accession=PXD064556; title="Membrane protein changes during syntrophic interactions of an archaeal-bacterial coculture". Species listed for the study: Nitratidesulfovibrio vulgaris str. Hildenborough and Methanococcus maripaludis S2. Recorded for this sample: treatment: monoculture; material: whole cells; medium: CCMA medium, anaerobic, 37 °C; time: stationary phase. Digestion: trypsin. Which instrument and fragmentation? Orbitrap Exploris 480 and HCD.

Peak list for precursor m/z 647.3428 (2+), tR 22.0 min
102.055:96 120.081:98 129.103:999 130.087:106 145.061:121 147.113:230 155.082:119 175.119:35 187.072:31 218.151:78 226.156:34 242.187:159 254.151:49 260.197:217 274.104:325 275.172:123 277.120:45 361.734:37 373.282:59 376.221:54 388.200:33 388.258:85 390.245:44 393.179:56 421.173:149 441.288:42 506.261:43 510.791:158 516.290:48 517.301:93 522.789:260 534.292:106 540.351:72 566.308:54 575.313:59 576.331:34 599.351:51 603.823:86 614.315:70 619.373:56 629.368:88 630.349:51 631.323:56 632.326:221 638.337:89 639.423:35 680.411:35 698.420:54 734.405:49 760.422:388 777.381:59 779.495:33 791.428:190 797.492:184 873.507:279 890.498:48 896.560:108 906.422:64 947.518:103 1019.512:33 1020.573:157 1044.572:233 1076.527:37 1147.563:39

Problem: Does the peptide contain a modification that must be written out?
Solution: No, none.

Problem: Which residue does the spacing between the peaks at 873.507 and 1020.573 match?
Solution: The interval measures 147.066 and matches phenylalanine (F), residue mass 147.068.

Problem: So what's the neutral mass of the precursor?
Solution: By the relation M = (m/z − 1.00728) × 2, M is 1292.671 Da.

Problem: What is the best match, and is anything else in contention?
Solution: SGEFLKDELGAK (0.99)

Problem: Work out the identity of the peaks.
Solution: [(102.055, "imm(E)"), (120.081, "imm(F)"), (129.103, "y1-H2O"), (130.087, "y1-NH3"), (145.061, "b2"), (147.113, "y1"), (187.072, "internal-GE"), (218.151, "y2"), (242.187, "internal-LK"), (274.104, "b3"), (275.172, "y3"), (277.120, "internal-EF"), (388.258, "y4"), (393.179, "a4"), (421.173, "b4"), (510.791, "y9++"), (517.301, "y5"), (566.308, "y10-H2O++"), (575.313, "y10++"), (603.823, "y11++"), (614.315, "y6-H2O"), (632.326, "y6"), (638.337, "prec-H2O++"), (760.422, "y7"), (777.381, "b7"), (873.507, "y8"), (906.422, "b8"), (1019.512, "b9"), (1020.573, "y9"), (1076.527, "b10"), (1147.563, "b11")]
Looks chimeric with: NKVVVVTGVPGVGGTTVTQK (3+), giving y3 376.221, b5 540.351, b6 639.423, y7 734.405, y8 791.428, b8 797.492, y9 890.498, b9 896.560, y10 947.518, y11 1044.572